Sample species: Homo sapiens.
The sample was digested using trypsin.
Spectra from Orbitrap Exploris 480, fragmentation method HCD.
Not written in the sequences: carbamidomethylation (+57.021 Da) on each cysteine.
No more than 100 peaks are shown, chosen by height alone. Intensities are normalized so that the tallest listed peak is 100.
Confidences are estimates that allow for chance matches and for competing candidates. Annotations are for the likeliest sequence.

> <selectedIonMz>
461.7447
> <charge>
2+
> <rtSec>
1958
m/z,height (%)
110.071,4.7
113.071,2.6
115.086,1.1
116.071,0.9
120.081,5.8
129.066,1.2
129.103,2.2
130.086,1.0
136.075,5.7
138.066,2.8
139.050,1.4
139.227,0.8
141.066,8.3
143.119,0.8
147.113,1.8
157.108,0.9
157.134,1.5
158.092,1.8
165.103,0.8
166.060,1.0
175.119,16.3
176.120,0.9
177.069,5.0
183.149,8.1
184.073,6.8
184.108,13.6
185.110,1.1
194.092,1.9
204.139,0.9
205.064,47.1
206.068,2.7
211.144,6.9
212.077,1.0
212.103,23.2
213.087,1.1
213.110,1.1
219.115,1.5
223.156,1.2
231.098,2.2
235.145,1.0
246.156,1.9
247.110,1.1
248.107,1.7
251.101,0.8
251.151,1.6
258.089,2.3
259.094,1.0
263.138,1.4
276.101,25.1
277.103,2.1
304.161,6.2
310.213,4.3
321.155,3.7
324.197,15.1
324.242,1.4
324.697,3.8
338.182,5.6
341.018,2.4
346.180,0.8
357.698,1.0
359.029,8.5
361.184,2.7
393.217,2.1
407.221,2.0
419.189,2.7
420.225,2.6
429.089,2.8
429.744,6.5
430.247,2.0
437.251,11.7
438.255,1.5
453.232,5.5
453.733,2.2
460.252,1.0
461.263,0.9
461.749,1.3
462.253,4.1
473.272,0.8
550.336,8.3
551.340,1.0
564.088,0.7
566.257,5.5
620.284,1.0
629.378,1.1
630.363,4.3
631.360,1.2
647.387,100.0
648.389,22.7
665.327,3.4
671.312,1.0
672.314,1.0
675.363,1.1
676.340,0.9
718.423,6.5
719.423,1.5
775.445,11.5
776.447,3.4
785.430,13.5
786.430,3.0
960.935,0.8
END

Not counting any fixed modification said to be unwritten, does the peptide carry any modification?
Yes. Mods: oxidation on M1.

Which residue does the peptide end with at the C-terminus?
Arginine (R)

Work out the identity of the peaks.
647.387,y5
205.064,b2
276.101,b3
212.103,b3-CH4SO
648.389,y5 isotope
175.119,y1
324.197,y5++
437.251,y3
775.445,y7
141.066,b2-CH4SO
550.336,y4
183.149,internal PI-CO
211.144,internal PI
718.423,y6
429.744,p-CH4SO++
136.075,Imm-Y
338.182,y2
453.232,p-NH3++
177.069,a2
630.363,y5-NH3
310.213,internal PIV
324.697,y5++ isotope
321.155,y2-NH3
776.447,y7 isotope
206.068,b2 isotope
420.225,y3-NH3
258.089,b3-H2O
453.733,p-NH3++ isotope
277.103,b3 isotope
430.247,p-CH4SO++ isotope
158.092,y1-NH3
248.107,a3
719.423,y6 isotope
438.255,y3 isotope
263.138,internal VY
129.066,internal GA
235.145,internal VY-CO
551.340,y4 isotope
157.108,y1-H2O
473.272,internal PIVY

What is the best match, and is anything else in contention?
M[+15.9949]GAPIVYR
ID confidence: 99%

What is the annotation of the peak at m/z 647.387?
The ion y5 accounts for m/z 647.387: the last 5 residues (PIVYR), charge 1+.

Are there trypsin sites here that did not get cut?
None.